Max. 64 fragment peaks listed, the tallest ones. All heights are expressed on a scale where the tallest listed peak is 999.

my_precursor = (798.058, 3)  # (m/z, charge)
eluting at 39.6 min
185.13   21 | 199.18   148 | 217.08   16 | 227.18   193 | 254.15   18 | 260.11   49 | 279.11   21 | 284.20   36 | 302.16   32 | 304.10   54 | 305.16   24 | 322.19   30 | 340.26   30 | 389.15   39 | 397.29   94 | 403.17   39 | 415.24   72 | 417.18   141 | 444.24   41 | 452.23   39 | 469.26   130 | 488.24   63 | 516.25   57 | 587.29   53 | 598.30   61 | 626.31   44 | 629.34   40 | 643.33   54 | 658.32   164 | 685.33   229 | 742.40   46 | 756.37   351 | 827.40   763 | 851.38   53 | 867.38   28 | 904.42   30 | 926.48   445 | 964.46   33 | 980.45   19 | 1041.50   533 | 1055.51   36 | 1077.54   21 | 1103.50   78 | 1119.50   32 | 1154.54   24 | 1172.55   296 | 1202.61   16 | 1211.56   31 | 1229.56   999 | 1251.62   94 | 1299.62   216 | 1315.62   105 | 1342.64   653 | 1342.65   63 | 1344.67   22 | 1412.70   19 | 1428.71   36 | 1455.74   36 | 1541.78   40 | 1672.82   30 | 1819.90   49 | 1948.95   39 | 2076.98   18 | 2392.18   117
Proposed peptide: LAMQEFMILPVGAANFHEAM[Oxidation]R (prob. 0.90)
PTMs: oxidation on M20
Molecular formula: C106H166N28O29S3
Calculated monoisotopic mass: 2391.1538 Da
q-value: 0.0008
Residues the ladder does not order: L1-M3, P10-V11, G12-R21
Peak assignments:
626.31 → y(12)-CH4SO²⁺
658.32 → y(12)²⁺
851.38 → b(7)
964.46 → b(8)
1055.51 → y(10)-CH4SO
1077.54 → b(9)
1119.50 → y(10)
1251.62 → y(12)-CH4SO
1315.62 → y(12)
1428.71 → y(13)
1455.74 → b(14)-NH3
1541.78 → y(14)
1672.82 → y(15)
1819.90 → y(16)
1948.95 → y(17)
2076.98 → y(18)

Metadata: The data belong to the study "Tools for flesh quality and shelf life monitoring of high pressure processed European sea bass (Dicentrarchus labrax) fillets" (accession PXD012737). The sample material stems from Dicentrarchus labrax. Myofibrillar (Tris/DTT/SDS) or sarcoplasmic (Tris) muscle extracts, acrylamide alkylation, short-GeLC in-gel trypsin digestion, C18 cleanup; nanoLC ChromXP C18 45 min gradient, TripleTOF 5600, IDA library of pooled mixture then SWATH per pool. Recorded for this sample: run type: pooled QC. The digestion used trypsin. The spectra were recorded on TripleTOF 5600.